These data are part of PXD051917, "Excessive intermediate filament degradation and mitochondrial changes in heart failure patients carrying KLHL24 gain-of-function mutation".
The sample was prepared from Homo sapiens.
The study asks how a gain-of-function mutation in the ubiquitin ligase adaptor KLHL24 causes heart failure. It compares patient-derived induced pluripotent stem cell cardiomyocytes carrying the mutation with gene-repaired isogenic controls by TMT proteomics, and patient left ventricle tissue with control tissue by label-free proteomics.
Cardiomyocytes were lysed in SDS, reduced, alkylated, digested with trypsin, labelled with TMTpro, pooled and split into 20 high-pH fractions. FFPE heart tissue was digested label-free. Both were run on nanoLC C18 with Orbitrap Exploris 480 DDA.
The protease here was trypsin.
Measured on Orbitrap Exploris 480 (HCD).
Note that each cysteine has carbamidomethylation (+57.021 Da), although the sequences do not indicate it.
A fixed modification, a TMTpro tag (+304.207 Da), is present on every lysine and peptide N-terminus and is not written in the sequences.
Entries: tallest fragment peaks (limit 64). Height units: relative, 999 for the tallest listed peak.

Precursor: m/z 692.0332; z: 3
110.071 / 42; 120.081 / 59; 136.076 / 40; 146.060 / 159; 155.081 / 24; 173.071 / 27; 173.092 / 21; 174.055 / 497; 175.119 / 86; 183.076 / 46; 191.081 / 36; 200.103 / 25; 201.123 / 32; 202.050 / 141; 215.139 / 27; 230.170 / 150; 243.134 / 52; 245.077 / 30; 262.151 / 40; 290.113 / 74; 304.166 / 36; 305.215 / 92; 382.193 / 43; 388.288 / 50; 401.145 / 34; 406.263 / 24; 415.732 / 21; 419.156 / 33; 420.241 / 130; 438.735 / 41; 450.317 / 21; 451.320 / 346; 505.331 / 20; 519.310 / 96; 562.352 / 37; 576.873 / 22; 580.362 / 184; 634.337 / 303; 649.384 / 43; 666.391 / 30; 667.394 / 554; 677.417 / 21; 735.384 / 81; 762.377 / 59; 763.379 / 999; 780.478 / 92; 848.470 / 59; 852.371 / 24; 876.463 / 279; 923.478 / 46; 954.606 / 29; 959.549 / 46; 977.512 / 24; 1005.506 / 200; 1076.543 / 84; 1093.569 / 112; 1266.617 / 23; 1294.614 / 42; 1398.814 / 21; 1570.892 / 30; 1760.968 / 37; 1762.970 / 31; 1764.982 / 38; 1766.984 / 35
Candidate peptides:
#1 DVDEIEAW[Dioxidation]ISEK (confidence 90%)
PTMs: dioxidation on W8
Chemical formula: C79[13C]14H146N16[15N]4O32
Monoisotopic mass: 2073.0763 Da
Mass error: +0.7 ppm
Share of listed intensity explained: 64%
Bonds covered: 11 of 11
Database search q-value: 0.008
Protein: Spectrin alpha chain, non-erythrocytic 1 (SPTAN1, Q13813)
Position in protein: 1559-1570
Species: Homo sapiens
Stretches of unproven order: none
Fragment assignments: 201.123 (int. IS) | 215.139 (int. EI-CO) | 243.134 (int. EI) | 245.077 (int. DE) | 290.113 (int. AW[Dioxidation]) | 305.215 (whole tag) | 401.145 (int. EAW[Dioxidation]-H2O) | 419.156 (int. EAW[Dioxidation]) | 420.241 (b1) | 451.320 (y1) | 519.310 (b2) | 562.352 (y2-H2O) | 580.362 (y2) | 634.337 (b3) | 649.384 (y3-H2O) | 667.394 (y3) | 735.384 (a4) | 763.379 (b4) | 780.478 (y4) | 848.470 (a5) | 876.463 (b5) | 977.512 (a6) | 1005.506 (b6) | 1076.543 (b7) | 1266.617 (a8) | 1294.614 (b8)